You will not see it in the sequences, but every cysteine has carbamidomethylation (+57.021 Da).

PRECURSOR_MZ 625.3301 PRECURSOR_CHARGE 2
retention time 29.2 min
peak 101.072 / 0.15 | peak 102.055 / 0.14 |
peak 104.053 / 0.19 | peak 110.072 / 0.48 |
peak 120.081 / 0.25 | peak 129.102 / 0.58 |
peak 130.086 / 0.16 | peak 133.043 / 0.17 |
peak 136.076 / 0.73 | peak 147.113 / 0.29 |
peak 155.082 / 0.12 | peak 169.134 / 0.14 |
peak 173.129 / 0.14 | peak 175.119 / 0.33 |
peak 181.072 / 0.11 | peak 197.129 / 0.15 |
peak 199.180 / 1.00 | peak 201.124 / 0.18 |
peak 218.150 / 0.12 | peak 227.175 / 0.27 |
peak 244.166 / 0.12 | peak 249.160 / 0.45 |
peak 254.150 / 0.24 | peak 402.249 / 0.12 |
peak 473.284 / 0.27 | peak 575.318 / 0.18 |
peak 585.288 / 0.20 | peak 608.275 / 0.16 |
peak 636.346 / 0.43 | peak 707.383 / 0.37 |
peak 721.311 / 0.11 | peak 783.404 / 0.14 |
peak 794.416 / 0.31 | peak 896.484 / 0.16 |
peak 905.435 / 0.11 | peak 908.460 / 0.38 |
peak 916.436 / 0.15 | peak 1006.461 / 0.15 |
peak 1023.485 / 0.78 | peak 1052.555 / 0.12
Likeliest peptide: LLDNSAYALNR
Estimated confidence: 99%
Modifications: none; Elemental formula: C54H88N16O18; Calculated mass: 1248.6463 Da; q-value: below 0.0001; Observed mass: 1248.646 Da; Order not fixed by the main ion series: L9-N10
Marked peaks:
199.18: a2
1023.49: y9
136.08: immonium Y
636.35: y5
908.46: y8
707.38: y6
175.12: y1
794.42: y7
227.18: b2
473.28: y4
1006.46: y9-NH3
402.25: y3

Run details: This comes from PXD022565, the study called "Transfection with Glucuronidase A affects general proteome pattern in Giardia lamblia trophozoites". The sample analysed here came from Giardia duodenalis assemblage B. The sample: strain: WBC6; material: trophozoites; genotype: wild type (untransfected); medium: modified TYI-S-33. Enzyme used for proteolysis: trypsin. Mass spectrometer Q Exactive HF, fragmentation HCD.